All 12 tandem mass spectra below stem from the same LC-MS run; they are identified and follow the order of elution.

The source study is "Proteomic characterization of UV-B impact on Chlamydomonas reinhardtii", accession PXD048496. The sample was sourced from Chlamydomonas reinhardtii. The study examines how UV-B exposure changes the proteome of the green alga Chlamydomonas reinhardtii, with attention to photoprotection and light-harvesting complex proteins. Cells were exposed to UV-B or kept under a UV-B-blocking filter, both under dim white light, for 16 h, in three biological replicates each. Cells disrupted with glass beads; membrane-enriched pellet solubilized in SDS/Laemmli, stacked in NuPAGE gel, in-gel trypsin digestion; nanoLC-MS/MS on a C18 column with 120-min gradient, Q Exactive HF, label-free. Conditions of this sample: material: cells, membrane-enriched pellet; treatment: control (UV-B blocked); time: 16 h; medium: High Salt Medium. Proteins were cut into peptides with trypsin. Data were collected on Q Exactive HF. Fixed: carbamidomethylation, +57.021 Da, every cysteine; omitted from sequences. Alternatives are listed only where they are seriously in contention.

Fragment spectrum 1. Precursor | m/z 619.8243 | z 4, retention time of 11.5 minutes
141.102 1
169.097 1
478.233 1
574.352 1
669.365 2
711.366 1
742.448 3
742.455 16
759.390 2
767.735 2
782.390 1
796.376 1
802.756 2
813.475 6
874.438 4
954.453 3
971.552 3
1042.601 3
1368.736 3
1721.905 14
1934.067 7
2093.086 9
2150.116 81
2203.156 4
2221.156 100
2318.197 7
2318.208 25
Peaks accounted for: 874.44: y9, 1368.74: y13, 1721.91: y18, 669.37: y21^3+ +AGR, 2093.09: y22 +S, 2150.12: y23 +G, 2221.16: y24 +A, 2318.21: y25 +P, 2203.16: y24-H2O, 141.10: internal PA-CO, 169.10: internal PA
Sequences that fit:
1) ASPAGSAGRPGAGAPLQRPATTQGGSR - probable, 90%
PTMs: none | Error: -0.4 ppm | Explained intensity: 81%

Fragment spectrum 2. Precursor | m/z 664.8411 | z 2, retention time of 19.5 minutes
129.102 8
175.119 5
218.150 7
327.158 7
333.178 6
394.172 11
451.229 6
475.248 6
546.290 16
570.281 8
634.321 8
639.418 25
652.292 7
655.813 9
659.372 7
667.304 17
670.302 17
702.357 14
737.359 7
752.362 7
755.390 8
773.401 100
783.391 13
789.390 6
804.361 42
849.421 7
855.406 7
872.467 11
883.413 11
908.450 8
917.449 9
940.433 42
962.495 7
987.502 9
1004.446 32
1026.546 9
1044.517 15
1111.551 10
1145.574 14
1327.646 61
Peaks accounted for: 218.15: y2 +AK, 333.18: y3 +D, 475.25: y5 +AA, 546.29: y6 +A, 659.37: y7 +L, 670.30: b6, 783.39: b7 +L, 129.10: y1-H2O, 652.29: b6-H2O, 908.45: b9-NH3, 755.39: a7
Sequences that fit:
1) [-17.0265]-QLSDKDLAAADAK - probable, 90%
PTMs: cyclisation to pyroglutamate on the N-terminus | Error: +4.3 ppm | Explained intensity: 17%

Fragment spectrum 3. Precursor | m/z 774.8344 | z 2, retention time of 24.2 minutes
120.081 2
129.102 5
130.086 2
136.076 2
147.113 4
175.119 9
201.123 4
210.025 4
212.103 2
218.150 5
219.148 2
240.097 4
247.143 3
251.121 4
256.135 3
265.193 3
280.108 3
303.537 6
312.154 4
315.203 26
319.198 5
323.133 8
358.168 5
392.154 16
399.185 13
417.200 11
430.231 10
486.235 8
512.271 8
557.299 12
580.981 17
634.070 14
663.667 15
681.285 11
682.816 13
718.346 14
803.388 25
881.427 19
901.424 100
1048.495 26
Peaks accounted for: 147.11: y1 +K, 218.15: y2 +A, 901.42: y8, 1048.50: y9 +F, 240.10: b3 +[-17.0265]-QGA, 129.10: y1-H2O, 130.09: y1-NH3, 201.12: y2-NH3, 323.13: b4-H2O, 212.10: a3, 120.08: imm(F)
Sequences that fit:
1) [-17.0265]-QGATCFPDDQVEAK - probable, 90%
PTMs: cyclisation to pyroglutamate on the N-terminus | Error: -1.3 ppm | Explained intensity: 36%

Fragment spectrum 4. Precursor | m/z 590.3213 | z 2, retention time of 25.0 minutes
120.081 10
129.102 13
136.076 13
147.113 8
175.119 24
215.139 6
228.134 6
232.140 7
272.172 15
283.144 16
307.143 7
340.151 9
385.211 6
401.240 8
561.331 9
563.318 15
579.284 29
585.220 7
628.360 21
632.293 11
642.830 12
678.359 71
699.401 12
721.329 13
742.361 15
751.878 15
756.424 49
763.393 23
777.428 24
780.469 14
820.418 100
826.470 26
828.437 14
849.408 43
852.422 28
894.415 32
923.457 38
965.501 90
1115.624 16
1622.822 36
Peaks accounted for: 175.12: y1 +R, 232.14: y2 +G, 579.28: y5 +FAE, 678.36: y6 +V, 777.43: y7 +V, 965.50: y9 +ST, 215.14: b2 +LT, 385.21: b4-H2O, 120.08: imm(F)
Sequences that fit:
1) LTSTVVFAEGR - confident, 99%
PTMs: none | Error: -1.3 ppm | Explained intensity: 29%

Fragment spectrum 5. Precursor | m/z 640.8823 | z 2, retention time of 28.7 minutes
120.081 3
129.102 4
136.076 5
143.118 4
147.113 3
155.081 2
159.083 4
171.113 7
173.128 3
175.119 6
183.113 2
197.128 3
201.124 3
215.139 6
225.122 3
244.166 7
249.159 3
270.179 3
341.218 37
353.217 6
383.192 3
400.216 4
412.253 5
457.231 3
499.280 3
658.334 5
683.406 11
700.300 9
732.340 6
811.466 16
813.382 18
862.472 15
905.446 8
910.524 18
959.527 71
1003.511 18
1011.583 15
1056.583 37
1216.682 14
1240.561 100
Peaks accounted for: 147.11: y1 +K, 244.17: y2 +P, 341.22: y3 +P, 412.25: y4 +A, 683.41: y7 +SLA, 811.47: y8 +Q, 910.52: y9 +V, 1011.58: y10 +T, 171.11: b2 +AV, 270.18: b3 +V, 129.10: y1-H2O, 353.22: b4-H2O, 143.12: a2, 400.22: internal QSLA
Sequences that fit:
1) AVVTVQSLAAPPK - confident, 99%
PTMs: none | Error: +0.0 ppm | Explained intensity: 28%

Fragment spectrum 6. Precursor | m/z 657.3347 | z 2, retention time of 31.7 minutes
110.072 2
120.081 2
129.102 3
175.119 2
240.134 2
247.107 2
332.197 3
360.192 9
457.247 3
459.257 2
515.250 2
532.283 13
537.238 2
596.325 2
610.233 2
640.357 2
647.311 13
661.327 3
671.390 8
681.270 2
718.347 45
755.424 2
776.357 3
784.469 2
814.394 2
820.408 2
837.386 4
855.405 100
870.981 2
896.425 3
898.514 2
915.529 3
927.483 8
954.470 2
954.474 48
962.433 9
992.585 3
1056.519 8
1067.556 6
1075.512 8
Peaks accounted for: 457.25: y3 +FYK, 814.39: y6 +DEI, 927.48: y7 +L, 1056.52: y8 +E, 129.10: y1-H2O, 240.13: b2-H2O, 120.08: imm(F)
Sequences that fit:
1) EKELDEIFYK - probable, 90%
PTMs: none | Error: -0.2 ppm | Explained intensity: 8%

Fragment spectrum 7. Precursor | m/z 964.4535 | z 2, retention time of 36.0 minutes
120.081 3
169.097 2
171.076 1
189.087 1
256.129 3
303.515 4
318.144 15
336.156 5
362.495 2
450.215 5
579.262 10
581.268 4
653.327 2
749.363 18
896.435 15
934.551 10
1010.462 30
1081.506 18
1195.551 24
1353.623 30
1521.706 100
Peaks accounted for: 450.22: y4, 579.26: y5 +E, 749.36: y7 +GI, 896.44: y8 +F, 1010.46: y9 +N, 1081.51: y10 +A, 1195.55: y11 +N, 1353.62: y13 +SA, 1521.71: y15 +PA, 189.09: b2 +ST, 336.16: b3 +F, 171.08: b2-H2O, 318.14: b3-H2O, 169.10: internal AP, 256.13: internal PAS, 120.08: imm(F)
Sequences that fit:
1) STFAPASANANFGIEDSTK - confident, 99%
PTMs: none | Error: -1.8 ppm | Explained intensity: 93%

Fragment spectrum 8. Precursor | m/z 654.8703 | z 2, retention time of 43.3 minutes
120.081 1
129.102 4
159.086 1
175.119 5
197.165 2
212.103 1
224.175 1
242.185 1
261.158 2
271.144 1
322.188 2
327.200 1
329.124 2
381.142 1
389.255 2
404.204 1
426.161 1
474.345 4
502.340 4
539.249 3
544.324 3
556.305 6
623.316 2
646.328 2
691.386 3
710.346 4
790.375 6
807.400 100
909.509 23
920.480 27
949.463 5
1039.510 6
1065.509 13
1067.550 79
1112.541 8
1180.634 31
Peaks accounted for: 175.12: y1 +R, 623.32: y5, 710.35: y6 +S, 807.40: y7 +P, 404.20: y7^2+, 920.48: y8 +L, 1067.55: y9 +F, 1180.63: y10 +L, 242.19: b2 +KL, 389.26: b3 +F, 502.34: b4 +L, 790.38: y7-NH3, 224.18: b2-H2O, 474.35: a4, 261.16: internal LF, 120.08: imm(F)
Sequences that fit:
1) KLFLPSGLYDR - confident, 99%
PTMs: none | Error: +1.7 ppm | Explained intensity: 75%

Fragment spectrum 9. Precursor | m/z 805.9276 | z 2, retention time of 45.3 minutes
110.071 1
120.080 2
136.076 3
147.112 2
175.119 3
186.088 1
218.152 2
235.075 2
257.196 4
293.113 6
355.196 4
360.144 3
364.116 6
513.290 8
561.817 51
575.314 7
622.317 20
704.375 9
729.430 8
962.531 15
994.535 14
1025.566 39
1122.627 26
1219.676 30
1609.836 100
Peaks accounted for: 147.11: y1 +K, 218.15: y2 +A, 729.43: y8, 1025.57: y12, 513.29: y12^2+, 1122.63: y13 +P, 561.82: y13^2+, 1219.68: y14 +P, 293.11: b2 +YE, 186.09: internal AN, 136.08: imm(Y)
Sequences that fit:
1) YEVPPPGAAAAALANAK - probable, 90%
PTMs: none | Error: -3.6 ppm | Explained intensity: 48%

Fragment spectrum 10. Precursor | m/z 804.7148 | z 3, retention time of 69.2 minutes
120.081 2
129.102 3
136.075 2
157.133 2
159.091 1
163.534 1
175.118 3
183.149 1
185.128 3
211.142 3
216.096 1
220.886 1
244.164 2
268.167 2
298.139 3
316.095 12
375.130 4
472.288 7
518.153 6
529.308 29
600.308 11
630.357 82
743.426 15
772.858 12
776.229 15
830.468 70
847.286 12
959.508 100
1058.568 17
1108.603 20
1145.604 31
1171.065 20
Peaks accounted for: 175.12: y1 +R, 472.29: y4 +PIS, 529.31: y5 +G, 630.36: y6 +T, 743.43: y7 +I, 830.47: y8 +S, 959.51: y9 +E, 1058.57: y10 +V, 1145.60: y11 +S, 316.10: b3-NH3, 518.15: b5-NH3, 776.23: b7-NH3, 847.29: b8-NH3, 183.15: internal PI-CO, 211.14: internal PI, 216.10: internal QS, 268.17: internal GPI, 120.08: imm(F)
Sequences that fit:
1) QGM[+15.9949]SDEEAFKQSVESITGPISR - probable, 90%
PTMs: oxidation on M3 | Error: -2.0 ppm | Explained intensity: 83%

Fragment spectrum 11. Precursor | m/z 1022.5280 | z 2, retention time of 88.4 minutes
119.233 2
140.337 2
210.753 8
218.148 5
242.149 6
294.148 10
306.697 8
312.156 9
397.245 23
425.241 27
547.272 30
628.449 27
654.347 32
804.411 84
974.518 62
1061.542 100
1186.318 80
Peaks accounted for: 218.15: y2 +AK, 547.27: y5 +EEA, 804.41: y8 +GSL, 974.52: y10 +GL, 1061.54: y11 +S, 312.16: b3 +[-17.0265]-QSI, 425.24: b4 +L, 654.35: b6 +QT, 294.15: b3-H2O, 397.25: a4, 242.15: internal LQ
Sequences that fit:
1) [-17.0265]-QSILQTTDISGLGSLEEAAK - probable, 90%
PTMs: cyclisation to pyroglutamate on the N-terminus | Error: +2.1 ppm | Explained intensity: 75%

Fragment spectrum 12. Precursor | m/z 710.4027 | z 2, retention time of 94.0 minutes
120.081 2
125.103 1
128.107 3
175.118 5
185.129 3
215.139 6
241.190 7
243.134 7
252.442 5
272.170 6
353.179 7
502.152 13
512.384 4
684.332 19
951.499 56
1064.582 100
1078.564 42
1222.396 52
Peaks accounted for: 175.12: y1 +R, 272.17: y2 +P, 951.50: y8, 1064.58: y9 +L, 243.13: b2 +EL, 215.14: a2, 120.08: imm(F)
Sequences that fit:
1) ELILGFNTFLPR - probable, 90%
PTMs: none | Error: -0.9 ppm | Explained intensity: 54%